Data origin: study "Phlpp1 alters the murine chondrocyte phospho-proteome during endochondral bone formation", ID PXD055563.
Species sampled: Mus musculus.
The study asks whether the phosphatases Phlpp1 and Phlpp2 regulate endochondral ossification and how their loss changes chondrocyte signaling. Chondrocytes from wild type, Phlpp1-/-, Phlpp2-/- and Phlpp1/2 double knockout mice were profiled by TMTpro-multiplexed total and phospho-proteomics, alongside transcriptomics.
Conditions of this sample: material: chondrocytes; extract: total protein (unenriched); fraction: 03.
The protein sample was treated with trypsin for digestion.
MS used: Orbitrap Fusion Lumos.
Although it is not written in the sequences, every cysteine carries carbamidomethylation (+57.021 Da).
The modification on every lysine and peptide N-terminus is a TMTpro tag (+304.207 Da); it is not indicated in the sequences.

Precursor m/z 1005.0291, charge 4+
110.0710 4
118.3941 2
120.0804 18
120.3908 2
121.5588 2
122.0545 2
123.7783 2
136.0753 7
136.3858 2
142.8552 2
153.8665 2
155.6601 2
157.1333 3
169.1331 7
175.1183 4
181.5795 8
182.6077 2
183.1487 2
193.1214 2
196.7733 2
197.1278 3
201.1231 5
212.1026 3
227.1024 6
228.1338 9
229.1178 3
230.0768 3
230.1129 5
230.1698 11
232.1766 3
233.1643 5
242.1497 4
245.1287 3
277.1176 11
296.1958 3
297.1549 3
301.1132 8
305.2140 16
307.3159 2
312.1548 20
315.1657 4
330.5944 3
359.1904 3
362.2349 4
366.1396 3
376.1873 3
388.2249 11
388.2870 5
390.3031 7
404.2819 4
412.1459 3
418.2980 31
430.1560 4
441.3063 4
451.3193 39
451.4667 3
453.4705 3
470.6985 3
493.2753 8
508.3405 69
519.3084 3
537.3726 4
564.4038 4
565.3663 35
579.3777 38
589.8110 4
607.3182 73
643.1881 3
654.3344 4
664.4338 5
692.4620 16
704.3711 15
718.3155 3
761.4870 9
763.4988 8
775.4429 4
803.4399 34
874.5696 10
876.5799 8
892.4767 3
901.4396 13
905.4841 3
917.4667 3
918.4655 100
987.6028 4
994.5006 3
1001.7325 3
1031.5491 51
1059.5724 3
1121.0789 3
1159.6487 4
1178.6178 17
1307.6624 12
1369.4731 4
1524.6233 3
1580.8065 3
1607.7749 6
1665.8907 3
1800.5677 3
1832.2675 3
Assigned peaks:
y1	451.32
y2	508.34
y3	579.38
y4	692.46
y5	763.50
y6	876.58
b1	362.23
b2	493.28
b3	607.32
b4	704.37
b5	803.44
b6	918.47
b7	1031.55
b8	1178.62
b9	1307.66
b12	1607.77
b6-NH3	901.44
a5	775.44
internal PV-CO	169.13
internal PV	197.13
internal SL	201.12
internal NP	212.10
internal QV	228.13
internal DL	229.12
internal ND	230.08
internal TQ	230.11
internal LAG	242.15
internal FE	277.12
internal QVS-H2O	297.15
internal AND	301.11
internal PVD	312.15
internal QVS	315.17
internal DLF	376.19
internal EAND	430.16
imm(F)	120.08
cleaved tag	305.21
Interpretation: GMNPVDLFEANDLFESGNMTQVQVSLLALAGK
Match confidence: 99%
Mods: only the fixed ones; Chemical formula: C165[13C]14H288N40[15N]4O55S2; Calculated monoisotopic mass: 4016.0884 Da; Intensity explained: 68%; Bond coverage: 16 of 31; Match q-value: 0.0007; Observed mass: 4016.087 Da; Order not shown by the fragments: A10-D12, L13-L26